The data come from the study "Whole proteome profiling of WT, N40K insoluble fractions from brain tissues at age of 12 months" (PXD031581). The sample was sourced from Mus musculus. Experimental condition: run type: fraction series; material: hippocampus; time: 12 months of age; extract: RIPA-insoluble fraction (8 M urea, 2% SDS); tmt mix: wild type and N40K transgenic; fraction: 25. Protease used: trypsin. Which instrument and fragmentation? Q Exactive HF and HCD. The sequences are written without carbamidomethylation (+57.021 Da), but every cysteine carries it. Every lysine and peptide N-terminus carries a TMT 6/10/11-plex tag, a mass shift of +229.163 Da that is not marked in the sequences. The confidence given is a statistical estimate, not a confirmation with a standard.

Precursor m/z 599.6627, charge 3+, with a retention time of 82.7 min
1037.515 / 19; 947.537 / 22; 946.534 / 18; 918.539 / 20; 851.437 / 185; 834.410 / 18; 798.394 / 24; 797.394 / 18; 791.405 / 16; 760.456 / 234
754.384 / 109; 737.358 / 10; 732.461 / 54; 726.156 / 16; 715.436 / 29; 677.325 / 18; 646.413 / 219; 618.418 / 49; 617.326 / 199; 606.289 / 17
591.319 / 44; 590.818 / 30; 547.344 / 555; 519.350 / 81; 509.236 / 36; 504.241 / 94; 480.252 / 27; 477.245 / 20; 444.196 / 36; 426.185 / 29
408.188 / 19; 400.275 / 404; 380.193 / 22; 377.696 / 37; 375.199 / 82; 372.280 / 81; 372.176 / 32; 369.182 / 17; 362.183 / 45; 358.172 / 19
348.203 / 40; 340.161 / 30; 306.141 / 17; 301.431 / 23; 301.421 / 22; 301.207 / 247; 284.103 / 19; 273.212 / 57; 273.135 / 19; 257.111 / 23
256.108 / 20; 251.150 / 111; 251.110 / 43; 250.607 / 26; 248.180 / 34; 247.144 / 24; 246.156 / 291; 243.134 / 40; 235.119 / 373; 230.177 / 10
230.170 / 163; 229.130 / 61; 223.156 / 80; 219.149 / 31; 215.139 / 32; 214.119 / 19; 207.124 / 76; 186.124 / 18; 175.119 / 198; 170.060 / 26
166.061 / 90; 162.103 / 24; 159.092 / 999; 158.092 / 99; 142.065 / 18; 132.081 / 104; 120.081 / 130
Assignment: AVFVNWPHLEEAR
Estimated confidence: 0.99
Modifications: only the fixed ones
Elemental formula: C81[13C]4H126N21[15N]O21
Calculated mass: 1795.9572 Da
Precursor mass error: +5.0 ppm
Intensity explained: 87%
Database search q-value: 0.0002
Source protein: 5'-3' exoribonuclease 1 (Xrn1, P97789)
Residues: 714-726
Organism: Mus musculus
Precursor neutral mass: 1795.966 Da
Fragment assignments: 120.081 imm F | 158.092 y(1)-NH3 | 159.092 imm W | 175.119 y(1) | 186.124 internal VN-CO | 207.124 internal PH-CO | 214.119 internal VN | 215.139 internal LE-CO | 219.149 internal VF-CO | 223.156 internal HL-CO | 229.130 y(2)-NH3 | 230.170 whole tag | 235.119 internal PH | 243.134 internal LE | 246.156 y(2) | 247.144 internal VF | 251.150 internal HL | 273.212 a(1) | 301.207 b(1) | 348.203 internal PHL | 358.172 y(3)-NH3 | 362.183 internal HLE-H2O | 369.182 y(6)-NH3^2+ | 372.176 internal LEE | 372.280 a(2) | 375.199 y(3) | 377.696 y(6)^2+ | 380.193 internal HLE | 400.275 b(2) | 477.245 internal PHLE | 504.241 y(4) | 509.236 internal HLEE | 519.350 a(3) | 547.344 b(3) | 606.289 internal PHLEE | 617.326 y(5) | 618.418 a(4) | 646.413 b(4) | 677.325 internal PHLEEA | 732.461 a(5) | 737.358 y(6)-NH3 | 754.384 y(6) | 760.456 b(5) | 834.410 y(7)-NH3 | 851.437 y(7) | 918.539 a(6) | 946.534 b(6) | 947.537 b(6) iso1 | 1037.515 y(8)